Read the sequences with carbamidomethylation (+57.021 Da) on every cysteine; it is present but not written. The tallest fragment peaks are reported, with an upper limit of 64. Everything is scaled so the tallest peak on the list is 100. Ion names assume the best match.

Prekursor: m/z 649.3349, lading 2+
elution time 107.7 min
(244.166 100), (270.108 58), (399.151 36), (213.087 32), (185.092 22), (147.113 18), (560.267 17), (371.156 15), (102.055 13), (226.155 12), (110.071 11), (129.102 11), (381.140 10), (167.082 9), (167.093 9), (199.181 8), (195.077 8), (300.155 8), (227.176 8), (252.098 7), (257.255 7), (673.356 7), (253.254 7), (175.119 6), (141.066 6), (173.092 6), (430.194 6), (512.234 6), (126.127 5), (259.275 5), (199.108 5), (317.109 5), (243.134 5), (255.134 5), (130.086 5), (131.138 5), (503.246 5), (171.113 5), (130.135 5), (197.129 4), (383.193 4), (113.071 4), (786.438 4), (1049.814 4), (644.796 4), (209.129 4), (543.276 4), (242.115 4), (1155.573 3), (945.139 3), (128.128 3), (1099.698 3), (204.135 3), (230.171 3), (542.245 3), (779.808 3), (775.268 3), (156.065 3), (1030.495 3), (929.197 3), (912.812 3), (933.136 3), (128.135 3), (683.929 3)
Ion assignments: 147.113 is y1 +K, 244.166 is y2 +P, 503.246 is y5 +GSD, 560.267 is y6 +G, 673.356 is y7 +L, 786.438 is y8 +L, 156.065 is b1 +[Delta:H(2)C(2)]-E, 213.087 is b2 +G, 270.108 is b3 +G, 399.151 is b4 +E, 512.234 is b5 +L, 129.102 is y1-H2O, 130.086 is y1-NH3, 226.155 is y2-H2O, 195.077 is b2-H2O, 252.098 is b3-H2O, 381.140 is b4-H2O, 185.092 is a2, 242.115 is a3, 371.156 is a4, 171.113 is internal-LG, 199.181 is internal-LL-CO, 227.176 is internal-LL, 243.134 is internal-EL, 300.155 is internal-GEL, 317.109 is internal-GGSD, 102.055 is imm. E
Interpretation: [Delta:H(2)C(2)]-EGGELLLGGSDPK (prob. 0.90)
Error: -0.7 ppm; Intensity explained: 71%; Bonds covered: 10 of 12; Protein: Cathepsin D (MGAL_10B023626, A0A8B6D4C8); Protein positions: 220-232; Organism: Mytilus galloprovincialis

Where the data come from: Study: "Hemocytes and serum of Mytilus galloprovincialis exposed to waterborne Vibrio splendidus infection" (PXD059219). Sample organism: Mytilus galloprovincialis. The sample: run type: fraction series; material: hemocytes; tmt mix: 5 control and 5 Vibrio splendidus infected pools; fraction: high pH fraction 1. Protein digestion was performed with trypsin. What were the spectra measured on? LTQ Orbitrap Elite.